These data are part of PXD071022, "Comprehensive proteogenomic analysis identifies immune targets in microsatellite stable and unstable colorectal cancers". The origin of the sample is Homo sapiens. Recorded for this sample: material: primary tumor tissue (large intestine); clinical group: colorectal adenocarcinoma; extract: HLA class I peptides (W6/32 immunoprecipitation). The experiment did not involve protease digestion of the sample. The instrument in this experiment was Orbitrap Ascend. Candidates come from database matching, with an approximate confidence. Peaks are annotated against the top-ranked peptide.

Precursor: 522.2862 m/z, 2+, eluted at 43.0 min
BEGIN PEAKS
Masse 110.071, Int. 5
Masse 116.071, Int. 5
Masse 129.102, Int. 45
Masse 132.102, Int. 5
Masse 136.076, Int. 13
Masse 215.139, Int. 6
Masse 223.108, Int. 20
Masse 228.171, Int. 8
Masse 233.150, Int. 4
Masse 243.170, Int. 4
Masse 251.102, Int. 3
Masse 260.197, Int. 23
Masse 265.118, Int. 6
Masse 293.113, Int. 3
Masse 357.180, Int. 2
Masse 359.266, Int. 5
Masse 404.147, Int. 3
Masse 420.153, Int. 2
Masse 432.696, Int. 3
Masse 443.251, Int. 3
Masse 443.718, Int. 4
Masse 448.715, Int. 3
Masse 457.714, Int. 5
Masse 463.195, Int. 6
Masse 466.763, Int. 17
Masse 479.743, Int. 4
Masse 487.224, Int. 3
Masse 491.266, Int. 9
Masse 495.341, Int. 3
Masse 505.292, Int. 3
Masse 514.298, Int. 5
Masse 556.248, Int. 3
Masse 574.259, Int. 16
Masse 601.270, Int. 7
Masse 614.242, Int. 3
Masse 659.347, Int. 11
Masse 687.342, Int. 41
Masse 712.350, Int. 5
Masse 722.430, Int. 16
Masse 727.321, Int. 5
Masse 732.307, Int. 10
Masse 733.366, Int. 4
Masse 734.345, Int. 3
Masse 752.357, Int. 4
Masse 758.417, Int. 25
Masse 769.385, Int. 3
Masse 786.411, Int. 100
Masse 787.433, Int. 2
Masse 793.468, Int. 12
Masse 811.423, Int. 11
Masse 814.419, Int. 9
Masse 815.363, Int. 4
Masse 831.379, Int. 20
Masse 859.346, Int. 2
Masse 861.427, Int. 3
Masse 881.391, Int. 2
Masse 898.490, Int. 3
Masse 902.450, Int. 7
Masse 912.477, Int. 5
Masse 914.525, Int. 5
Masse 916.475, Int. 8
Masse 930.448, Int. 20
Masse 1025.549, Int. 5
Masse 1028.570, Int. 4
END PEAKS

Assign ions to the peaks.
y1 +L: 132.102
y2 +T: 233.150
y6: 722.430
y7 +A: 793.468
b2 +SY: 251.102
b6: 712.350
b7 +V: 811.423
b8 +T: 912.477
y2-H2O: 215.139
a2: 223.108
immonium H: 110.071
immonium Y: 136.076

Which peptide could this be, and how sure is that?
- SYAPRHVTL, confident, 99%

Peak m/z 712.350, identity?
The peak at m/z 712.350 comes from b6, that is, the first 6 residues (SYAPRH), charge 1+.

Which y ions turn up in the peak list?
y1, y2, y6 and y7.

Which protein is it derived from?
Sialoadhesin (SIGLEC1, Q9BZZ2), residues 981 to 989.

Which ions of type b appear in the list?
b2, b6, b7 and b8.